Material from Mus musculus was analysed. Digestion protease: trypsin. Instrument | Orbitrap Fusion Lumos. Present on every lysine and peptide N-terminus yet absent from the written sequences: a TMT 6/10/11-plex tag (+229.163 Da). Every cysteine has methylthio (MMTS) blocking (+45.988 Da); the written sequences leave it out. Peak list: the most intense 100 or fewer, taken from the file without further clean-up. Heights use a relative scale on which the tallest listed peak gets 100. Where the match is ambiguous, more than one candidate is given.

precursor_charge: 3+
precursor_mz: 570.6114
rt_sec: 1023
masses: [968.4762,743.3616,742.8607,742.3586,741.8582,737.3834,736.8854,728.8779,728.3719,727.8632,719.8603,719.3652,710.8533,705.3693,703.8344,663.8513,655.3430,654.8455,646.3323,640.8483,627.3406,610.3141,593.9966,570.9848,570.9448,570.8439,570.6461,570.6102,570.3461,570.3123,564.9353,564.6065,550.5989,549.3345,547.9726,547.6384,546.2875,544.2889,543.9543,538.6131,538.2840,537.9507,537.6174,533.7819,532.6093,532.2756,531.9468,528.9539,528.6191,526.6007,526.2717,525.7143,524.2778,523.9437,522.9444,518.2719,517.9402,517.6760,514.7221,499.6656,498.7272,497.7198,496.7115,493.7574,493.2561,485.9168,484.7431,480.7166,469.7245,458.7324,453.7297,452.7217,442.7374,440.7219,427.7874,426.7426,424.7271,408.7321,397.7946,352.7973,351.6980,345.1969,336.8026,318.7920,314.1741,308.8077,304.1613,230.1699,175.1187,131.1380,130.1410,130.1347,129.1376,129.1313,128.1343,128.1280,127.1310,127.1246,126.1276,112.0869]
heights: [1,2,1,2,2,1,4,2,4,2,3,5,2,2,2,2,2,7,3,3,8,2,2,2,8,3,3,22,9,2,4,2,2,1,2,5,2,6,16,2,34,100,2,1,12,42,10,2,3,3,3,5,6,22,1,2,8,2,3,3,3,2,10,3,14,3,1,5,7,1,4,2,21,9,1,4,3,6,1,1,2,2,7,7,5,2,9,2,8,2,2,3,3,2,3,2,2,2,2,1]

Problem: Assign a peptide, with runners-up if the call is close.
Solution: DRGS[+79.9663]PGERLEER
Estimated probability: 99%

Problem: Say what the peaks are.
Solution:
175.12 → y1
304.16 → y2
546.29 → y4
351.70 → y5^2
493.26 → y8^2
345.20 → b1
703.83 → b10^2
968.48 → y8-NH3
484.74 → y8-NH3^2
627.34 → b4-H3PO4
314.17 → b4-H3PO4^2
533.78 → b8-H3PO4^2
654.85 → b10-H3PO4^2
719.37 → b11-H3PO4^2
537.95 → precursor-H3PO4^3
564.61 → precursor-H2O^3
564.94 → precursor-NH3^3
570.61 → precursor^3
112.09 → R-NH3 immonium
230.17 → cleaved tag
126.13 → reporter ion
127.12 → reporter ion
127.13 → reporter ion
128.13 → reporter ion
128.13 → reporter ion
129.13 → reporter ion
129.14 → reporter ion
130.13 → reporter ion
130.14 → reporter ion
131.14 → reporter ion
493.76 → y8^2 13C
538.28 → precursor-H3PO4^3 13C
570.94 → precursor^3 13C
655.34 → b10-H3PO4^2 13C
719.86 → b11-H3PO4^2 13C

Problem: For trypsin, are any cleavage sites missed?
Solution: 2 altogether: after R2 and R8.

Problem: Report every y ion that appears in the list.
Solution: y1, y2, y4, y5 and y8.

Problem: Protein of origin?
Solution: Hypermethylated in cancer 1 protein (Hic1, Q9R1Y5), residues 348 to 359.